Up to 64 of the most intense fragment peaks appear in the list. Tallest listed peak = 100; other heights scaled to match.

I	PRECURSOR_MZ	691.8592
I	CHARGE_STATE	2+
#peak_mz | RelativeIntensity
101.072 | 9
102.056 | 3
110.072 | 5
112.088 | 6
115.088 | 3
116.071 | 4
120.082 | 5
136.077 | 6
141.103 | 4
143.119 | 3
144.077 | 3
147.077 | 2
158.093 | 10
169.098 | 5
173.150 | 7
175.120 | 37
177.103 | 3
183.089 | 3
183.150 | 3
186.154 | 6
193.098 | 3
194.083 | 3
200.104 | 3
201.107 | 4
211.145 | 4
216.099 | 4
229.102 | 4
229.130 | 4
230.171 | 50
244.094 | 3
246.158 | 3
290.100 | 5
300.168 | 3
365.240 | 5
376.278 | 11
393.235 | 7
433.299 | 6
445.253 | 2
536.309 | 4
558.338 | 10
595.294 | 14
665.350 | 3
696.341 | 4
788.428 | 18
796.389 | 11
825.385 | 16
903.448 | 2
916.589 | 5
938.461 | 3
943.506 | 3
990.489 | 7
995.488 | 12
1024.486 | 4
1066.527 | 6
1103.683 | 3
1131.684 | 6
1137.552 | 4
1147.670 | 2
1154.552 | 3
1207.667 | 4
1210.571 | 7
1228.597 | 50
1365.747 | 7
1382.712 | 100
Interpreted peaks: immonium E 102.056, immonium R-NH3 112.088, immonium Y 136.077, y1-NH3 158.093, y1 175.120, internal GAA 200.104, y2-NH3 229.130, whole tag 230.171, y2 246.158, y3-NH3 300.168, a1 365.240, b1 393.235, y5 445.253, y6 558.338, b3 595.294, b4 696.341, y8 788.428, b5 825.385, y9 903.448, b6 938.461, y10 990.489, b7 995.488, b8 1066.527, parent 1382.712
Match: [+229.1629]-YSDTEIGAAAR
ID confidence: 99%
Monoisotopic mass: 1381.7040 Da | Precursor mass error: -0.1 ppm | Intensity explained: 59% | Residues the ladder does not order: none

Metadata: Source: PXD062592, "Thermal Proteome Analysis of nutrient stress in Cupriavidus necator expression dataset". Origin (species): Cupriavidus necator H16. Recorded for this sample: strain: H16; material: cells. Peptides were generated by digestion with trypsin. Measurements were performed with Q Exactive as the instrument. Peaks come from MaxQuant's processed lists, in which most multiply charged fragments are given as 1+.